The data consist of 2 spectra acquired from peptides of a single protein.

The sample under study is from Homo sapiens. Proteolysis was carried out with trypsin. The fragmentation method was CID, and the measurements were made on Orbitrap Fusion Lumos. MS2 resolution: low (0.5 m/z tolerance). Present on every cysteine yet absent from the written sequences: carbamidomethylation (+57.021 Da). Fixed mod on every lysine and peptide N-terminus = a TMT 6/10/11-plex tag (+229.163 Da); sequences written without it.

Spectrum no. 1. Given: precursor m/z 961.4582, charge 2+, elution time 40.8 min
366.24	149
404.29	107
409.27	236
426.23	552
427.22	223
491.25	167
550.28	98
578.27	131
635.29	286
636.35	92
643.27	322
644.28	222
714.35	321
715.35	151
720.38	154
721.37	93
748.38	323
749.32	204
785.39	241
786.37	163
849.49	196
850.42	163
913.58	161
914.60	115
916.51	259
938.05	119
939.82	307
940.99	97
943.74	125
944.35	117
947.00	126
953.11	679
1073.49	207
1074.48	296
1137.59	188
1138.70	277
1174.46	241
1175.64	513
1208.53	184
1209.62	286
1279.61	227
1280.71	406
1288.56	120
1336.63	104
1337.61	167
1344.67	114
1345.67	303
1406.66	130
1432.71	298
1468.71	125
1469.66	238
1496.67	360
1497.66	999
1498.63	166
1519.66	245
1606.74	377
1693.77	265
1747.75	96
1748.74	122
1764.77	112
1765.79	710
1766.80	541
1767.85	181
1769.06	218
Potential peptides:
1. SSSSGLTCQAAGCPPGR 0.99
Assigned peaks:
366.24	149	?
404.29	107	b(2)
409.27	236	y(4)-NH3
426.23	552	y(4)
427.22	223	y(4) iso1
491.25	167	b(3)
550.28	98	a(4)
578.27	131	b(4)
635.29	286	b(5)
636.35	92	b(5) iso1
643.27	322	y(6)
644.28	222	?
714.35	321	y(7)
715.35	151	y(7) iso1
720.38	154	a(6)
721.37	93	?
748.38	323	b(6)
749.32	204	b(6) iso1
785.39	241	y(8)
786.37	163	?
849.49	196	b(7)
850.42	163	?
913.58	161	?
914.60	115	?
916.51	259	?
938.05	119	?
939.82	307	?
940.99	97	?
943.74	125	?
944.35	117	?
947.00	126	?
953.11	679	?
1073.49	207	y(10)
1074.48	296	?
1137.59	188	b(9)
1138.70	277	?
1174.46	241	y(11)
1175.64	513	?
1208.53	184	b(10)
1209.62	286	?
1279.61	227	b(11)
1280.71	406	?
1288.56	120	?
1336.63	104	b(12)
1337.61	167	?
1344.67	114	y(13)
1345.67	303	?
1406.66	130	?
1432.71	298	?
1468.71	125	?
1469.66	238	?
1496.67	360	b(13)
1497.66	999	?
1498.63	166	?
1519.66	245	?
1606.74	377	?
1693.77	265	?
1747.75	96	b(16)
1748.74	122	b(16) iso1
1764.77	112	?
1765.79	710	?
1766.80	541	?
1767.85	181	?
1769.06	218	?

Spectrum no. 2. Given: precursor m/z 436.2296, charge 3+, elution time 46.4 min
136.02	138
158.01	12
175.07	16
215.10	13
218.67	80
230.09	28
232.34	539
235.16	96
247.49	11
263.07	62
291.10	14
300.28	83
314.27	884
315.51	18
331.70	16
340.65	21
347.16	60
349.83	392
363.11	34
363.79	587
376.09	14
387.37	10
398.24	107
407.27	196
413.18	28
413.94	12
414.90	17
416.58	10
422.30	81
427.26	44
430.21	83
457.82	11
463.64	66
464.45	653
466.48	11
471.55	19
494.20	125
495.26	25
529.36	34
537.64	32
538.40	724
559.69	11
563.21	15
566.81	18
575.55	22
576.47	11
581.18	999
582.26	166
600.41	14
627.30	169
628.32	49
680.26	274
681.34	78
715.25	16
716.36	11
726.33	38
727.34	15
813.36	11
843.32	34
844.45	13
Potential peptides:
1. PHYVSFDGR 0.99
Assigned peaks:
136.02	138	imm(Y)
158.01	12	?
175.07	16	?
215.10	13	?
218.67	80	?
230.09	28	?
232.34	539	y(2) or b(2)(2+)
235.16	96	?
247.49	11	?
263.07	62	?
291.10	14	?
300.28	83	?
314.27	884	b(3)(2+)
315.51	18	?
331.70	16	?
340.65	21	y(6)(2+)
347.16	60	y(3)
349.83	392	?
363.11	34	?
363.79	587	b(4)(2+)
376.09	14	?
387.37	10	?
398.24	107	b(5)-H2O(2+)
407.27	196	b(5)(2+)
413.18	28	y(7)-H2O(2+)
413.94	12	?
414.90	17	?
416.58	10	?
422.30	81	y(7)(2+)
427.26	44	?
430.21	83	p-H2O(3+)
457.82	11	?
463.64	66	?
464.45	653	b(2)
466.48	11	?
471.55	19	?
494.20	125	y(4)
495.26	25	y(4) iso1
529.36	34	b(7)-H2O(2+)
537.64	32	?
538.40	724	b(7)(2+)
559.69	11	?
563.21	15	?
566.81	18	?
575.55	22	?
576.47	11	?
581.18	999	y(5)
582.26	166	y(5) iso1
600.41	14	?
627.30	169	b(3)
628.32	49	b(3) iso1
680.26	274	y(6)
681.34	78	y(6) iso1
715.25	16	?
716.36	11	?
726.33	38	b(4)
727.34	15	b(4) iso1
813.36	11	?
843.32	34	y(7)
844.45	13	y(7) iso1

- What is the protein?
  IgGFc-binding protein (FCGBP, Q9Y6R7).